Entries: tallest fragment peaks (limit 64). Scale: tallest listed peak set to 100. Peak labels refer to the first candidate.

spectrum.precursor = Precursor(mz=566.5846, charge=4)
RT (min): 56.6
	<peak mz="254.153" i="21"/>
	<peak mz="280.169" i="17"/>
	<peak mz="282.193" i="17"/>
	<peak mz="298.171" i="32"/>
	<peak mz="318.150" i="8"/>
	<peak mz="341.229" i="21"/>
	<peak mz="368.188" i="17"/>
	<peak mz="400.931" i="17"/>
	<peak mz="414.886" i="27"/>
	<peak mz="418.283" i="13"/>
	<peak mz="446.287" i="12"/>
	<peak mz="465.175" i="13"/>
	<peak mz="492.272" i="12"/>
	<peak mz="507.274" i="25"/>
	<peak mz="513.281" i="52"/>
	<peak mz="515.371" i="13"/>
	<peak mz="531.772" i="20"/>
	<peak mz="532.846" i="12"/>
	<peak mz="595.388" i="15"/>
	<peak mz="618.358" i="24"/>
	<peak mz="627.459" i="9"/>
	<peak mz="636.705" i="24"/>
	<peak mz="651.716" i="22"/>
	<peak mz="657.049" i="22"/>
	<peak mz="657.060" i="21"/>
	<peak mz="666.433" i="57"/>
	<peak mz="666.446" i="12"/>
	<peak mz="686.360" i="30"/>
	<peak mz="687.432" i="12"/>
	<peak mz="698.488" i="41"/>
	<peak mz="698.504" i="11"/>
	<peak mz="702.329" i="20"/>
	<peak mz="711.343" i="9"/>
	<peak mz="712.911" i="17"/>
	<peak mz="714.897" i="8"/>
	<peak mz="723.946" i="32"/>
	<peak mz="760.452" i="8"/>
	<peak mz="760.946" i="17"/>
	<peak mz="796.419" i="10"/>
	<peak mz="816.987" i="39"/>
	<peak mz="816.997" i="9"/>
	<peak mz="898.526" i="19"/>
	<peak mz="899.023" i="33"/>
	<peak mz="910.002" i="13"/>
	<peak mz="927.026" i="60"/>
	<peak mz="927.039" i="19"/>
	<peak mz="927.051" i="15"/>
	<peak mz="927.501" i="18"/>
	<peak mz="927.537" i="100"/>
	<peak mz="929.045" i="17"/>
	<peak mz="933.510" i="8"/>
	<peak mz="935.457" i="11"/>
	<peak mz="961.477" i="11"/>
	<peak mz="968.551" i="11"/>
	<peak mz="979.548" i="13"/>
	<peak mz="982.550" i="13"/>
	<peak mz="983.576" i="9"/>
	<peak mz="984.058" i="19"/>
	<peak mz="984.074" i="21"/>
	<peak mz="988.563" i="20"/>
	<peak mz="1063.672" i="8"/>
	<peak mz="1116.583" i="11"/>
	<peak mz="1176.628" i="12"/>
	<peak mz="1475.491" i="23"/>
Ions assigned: 627.459: y_5, 698.488: y_6 +A, 418.283: y_7^2 +H, 666.433: y_12^2, 723.946: y_13^2 +D, 816.987: y_14^2 +W, 898.526: y_15^2 +Y, 927.026: y_16^2 +G, 618.358: y_16^3, 983.576: y_17^2 +L, 298.171: b_3 +PVT, 714.897: b_13^2, 280.169: b_3-H2O, 341.229: internal-AIR, 465.175: internal-YWD, 899.023: y_15^2 iso1, 984.074: y_17^2 iso1
Call: PVTLGYWDIRGLGHAIRLLL
Conf.: good, 90%
Modified residues: none
Molecular formula: C107H171N29O25
Calculated monoisotopic mass: 2262.3001 Da
Bonds covered: 9 of 19
From protein: Glutathione S-transferase Mu 6 (Gstm6, O35660)
Taxon: Mus musculus
Neutral mass: 2262.309 Da
Residues the ladder does not order: P1-T3, I9-G13, I16-L20

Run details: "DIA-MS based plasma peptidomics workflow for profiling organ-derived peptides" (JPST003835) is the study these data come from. Taxon: Mus musculus. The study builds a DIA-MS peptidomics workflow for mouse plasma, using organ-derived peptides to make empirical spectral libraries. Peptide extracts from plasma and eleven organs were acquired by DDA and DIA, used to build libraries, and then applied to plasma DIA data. Sample details: material: liver; extract: endogenous peptide extract. Protease treatment was omitted before the peptides were measured. Which instrument? timsTOF HT.